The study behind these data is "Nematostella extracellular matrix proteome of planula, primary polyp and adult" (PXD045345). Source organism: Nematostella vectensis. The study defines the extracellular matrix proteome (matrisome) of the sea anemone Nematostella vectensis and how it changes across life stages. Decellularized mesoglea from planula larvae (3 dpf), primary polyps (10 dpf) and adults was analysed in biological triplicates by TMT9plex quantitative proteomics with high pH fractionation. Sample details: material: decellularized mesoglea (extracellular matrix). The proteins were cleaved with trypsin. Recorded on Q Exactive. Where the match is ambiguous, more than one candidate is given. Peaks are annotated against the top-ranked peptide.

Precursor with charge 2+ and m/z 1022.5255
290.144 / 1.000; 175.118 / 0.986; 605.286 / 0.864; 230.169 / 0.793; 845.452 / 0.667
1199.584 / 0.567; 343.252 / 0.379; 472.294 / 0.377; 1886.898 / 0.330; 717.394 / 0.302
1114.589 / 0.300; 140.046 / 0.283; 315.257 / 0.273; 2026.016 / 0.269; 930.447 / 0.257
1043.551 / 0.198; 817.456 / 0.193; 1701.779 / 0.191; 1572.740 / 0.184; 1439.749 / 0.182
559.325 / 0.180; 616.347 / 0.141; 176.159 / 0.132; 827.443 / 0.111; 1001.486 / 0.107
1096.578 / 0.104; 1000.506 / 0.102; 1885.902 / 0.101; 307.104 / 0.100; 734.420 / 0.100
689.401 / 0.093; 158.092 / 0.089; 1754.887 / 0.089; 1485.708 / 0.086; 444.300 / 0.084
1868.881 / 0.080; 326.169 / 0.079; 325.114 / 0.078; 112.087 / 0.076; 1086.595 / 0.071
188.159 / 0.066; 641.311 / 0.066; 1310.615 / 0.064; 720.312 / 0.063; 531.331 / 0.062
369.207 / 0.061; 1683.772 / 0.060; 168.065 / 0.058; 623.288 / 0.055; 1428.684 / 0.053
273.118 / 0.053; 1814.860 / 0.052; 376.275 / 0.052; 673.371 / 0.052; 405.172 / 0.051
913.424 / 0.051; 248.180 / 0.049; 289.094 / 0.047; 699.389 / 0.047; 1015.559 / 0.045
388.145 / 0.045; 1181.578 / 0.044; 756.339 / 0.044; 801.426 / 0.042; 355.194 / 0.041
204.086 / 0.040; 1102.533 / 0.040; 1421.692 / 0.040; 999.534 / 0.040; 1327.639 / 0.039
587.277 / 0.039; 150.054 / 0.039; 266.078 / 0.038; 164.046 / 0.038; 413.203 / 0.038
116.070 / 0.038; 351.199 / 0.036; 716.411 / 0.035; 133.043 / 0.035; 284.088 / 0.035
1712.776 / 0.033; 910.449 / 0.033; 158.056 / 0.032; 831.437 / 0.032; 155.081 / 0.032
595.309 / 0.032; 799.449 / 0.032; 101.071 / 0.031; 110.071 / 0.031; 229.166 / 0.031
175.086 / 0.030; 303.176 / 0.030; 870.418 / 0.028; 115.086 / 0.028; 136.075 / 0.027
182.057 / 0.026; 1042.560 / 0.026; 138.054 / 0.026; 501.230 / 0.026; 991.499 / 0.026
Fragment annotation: y1 at 175.118, y2 at 290.144, y3 at 405.172, y5 at 605.286, y6 at 720.312, y8 at 930.447, y9 at 1001.486, y10 at 1102.533, y11 at 1199.584, y12 at 1327.639, y13 at 1428.684, y14 at 1485.708, y15 at 1572.740, y16 at 1701.779, b1 at 343.252, b2 at 472.294, b3 at 559.325, b4 at 616.347, b5 at 717.394, b6 at 845.452, b8 at 1043.551, b9 at 1114.589, b12 at 1439.749, b15 at 1754.887, y1-NH3 at 158.092, y2-NH3 at 273.118, y3-NH3 at 388.145, y4-NH3 at 501.230, y5-H2O at 587.277, y8-NH3 at 913.424, y11-H2O at 1181.578, y12-NH3 at 1310.615, y16-H2O at 1683.772, b5-H2O at 699.389, b6-H2O at 827.443, b9-H2O at 1096.578, a1 at 315.257, a2 at 444.300, a3 at 531.331, a5 at 689.401, a6 at 817.456, a8 at 1015.559, a9 at 1086.595, internal PLD at 326.169, internal PLDS at 413.203, internal PTAPLD at 595.309, internal PLDSLD at 641.311, immonium Q at 101.071, immonium R-NH3 at 112.087, cleaved tag at 230.169
Suggested sequence: (tmt)-IESGTQPTAPLDSLDDR
Match confidence: firm
Elemental formula: C83[13C]4H143N22[15N]O33
Calculated monoisotopic mass: 2043.0323 Da
Precursor error: +2.0 ppm
Cleavages seen: 14 of 16
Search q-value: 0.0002
Protein match: Glucose-induced degradation protein 8 homolog (v1g247787, A7SWD3)
Observed mass: 2043.036 Da